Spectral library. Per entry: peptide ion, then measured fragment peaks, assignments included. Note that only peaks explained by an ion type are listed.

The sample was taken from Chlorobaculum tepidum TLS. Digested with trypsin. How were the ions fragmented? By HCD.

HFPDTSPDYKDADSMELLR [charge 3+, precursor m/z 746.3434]
257.139	999	a2
285.134	854	b2
613.247	129	int PDTSPD
644.341	129	y5-NH3
728.340	250	y12^2
748.402	485	y6
776.870	161	y13^2
863.428	190	y7
934.464	397	y8
976.949	302	y17^2
1049.491	666	y9
1177.586	231	y10
1340.650	194	y11
1552.731	453	y13
Confidence in the match: 99%

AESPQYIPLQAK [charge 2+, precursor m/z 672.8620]
201.087	311	b2
218.150	123	y2
288.119	45	b3
295.140	107	int SPQ-H2O
313.150	49	int SPQ
328.198	77	y3-H2O
329.182	83	y3-NH3
339.203	243	int PLQ
346.208	93	y3
389.182	195	int PQY
410.240	133	int PLQA
459.291	47	y4
476.215	86	int SPQY
502.266	89	int PQYI
529.305	134	y9^2
529.807	141	y9^2 isotope
556.346	999	y5
669.430	235	y6
832.491	330	y7
943.526	123	y8-NH3
960.549	94	y8
1057.600	95	y9
Confidence in the match: 99%